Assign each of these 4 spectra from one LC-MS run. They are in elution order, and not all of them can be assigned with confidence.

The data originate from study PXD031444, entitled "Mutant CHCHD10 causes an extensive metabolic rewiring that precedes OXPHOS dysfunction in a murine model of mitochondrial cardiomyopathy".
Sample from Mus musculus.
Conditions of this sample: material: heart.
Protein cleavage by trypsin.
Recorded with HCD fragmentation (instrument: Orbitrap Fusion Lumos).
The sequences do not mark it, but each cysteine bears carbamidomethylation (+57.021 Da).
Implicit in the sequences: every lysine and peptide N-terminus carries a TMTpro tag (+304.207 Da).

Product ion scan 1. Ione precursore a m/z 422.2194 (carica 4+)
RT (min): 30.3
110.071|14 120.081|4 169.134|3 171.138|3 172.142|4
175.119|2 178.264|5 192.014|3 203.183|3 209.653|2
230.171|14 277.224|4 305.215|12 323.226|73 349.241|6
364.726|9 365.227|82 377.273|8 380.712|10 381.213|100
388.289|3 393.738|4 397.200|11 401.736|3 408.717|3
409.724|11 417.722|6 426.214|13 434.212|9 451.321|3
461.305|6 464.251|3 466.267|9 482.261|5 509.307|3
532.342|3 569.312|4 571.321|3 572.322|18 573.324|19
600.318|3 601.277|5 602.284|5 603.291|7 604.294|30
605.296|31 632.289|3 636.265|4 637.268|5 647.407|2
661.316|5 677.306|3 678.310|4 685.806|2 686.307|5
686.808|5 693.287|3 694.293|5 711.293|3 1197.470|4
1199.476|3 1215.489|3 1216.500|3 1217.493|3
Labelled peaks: none
Putative peptide: none found

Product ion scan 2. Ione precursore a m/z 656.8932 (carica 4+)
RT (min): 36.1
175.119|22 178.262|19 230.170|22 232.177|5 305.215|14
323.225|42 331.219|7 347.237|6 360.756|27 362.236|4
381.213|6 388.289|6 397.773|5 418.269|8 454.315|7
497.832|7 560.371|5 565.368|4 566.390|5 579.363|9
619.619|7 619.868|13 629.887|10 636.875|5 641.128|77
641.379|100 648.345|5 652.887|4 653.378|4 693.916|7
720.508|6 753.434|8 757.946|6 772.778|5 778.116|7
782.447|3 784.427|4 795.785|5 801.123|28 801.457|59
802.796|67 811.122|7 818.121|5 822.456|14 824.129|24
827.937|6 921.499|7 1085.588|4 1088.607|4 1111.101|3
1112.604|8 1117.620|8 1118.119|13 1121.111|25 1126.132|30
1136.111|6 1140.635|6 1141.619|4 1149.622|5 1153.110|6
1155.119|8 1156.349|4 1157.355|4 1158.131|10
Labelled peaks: none
Putative peptide: no reliable match

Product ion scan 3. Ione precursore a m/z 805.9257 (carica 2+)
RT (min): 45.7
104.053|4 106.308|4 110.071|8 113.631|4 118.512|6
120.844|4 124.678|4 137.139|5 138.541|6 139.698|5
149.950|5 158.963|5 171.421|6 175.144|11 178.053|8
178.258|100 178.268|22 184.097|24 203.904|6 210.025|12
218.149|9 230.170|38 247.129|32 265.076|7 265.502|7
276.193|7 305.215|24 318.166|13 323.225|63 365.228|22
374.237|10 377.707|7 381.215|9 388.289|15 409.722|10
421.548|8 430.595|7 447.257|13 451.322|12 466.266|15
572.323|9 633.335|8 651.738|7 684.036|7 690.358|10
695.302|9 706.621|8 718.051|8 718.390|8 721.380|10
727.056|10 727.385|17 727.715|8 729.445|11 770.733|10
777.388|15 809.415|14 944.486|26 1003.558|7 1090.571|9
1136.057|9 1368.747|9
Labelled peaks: none
Putative peptide: unassigned

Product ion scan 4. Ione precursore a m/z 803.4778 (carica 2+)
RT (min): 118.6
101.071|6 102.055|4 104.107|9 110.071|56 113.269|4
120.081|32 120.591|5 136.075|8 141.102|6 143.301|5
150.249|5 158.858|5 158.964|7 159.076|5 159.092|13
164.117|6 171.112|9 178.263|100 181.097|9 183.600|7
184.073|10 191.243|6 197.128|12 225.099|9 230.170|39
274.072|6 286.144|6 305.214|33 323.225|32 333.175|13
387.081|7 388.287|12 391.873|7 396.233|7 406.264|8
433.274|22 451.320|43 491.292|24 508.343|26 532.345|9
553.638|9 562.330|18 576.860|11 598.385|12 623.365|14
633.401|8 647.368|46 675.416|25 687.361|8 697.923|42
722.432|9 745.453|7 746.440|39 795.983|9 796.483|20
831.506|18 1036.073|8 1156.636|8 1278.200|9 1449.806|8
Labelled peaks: 451.320 is y1 | 598.385 is y2 | 745.453 is y3 | 491.292 is b1 | 562.330 is b2 | 675.416 is b3 | 120.081 is immonium F | 159.092 is immonium W | 305.214 is cleaved tag
Putative peptide: WALWFFK 70%; or anything else 30%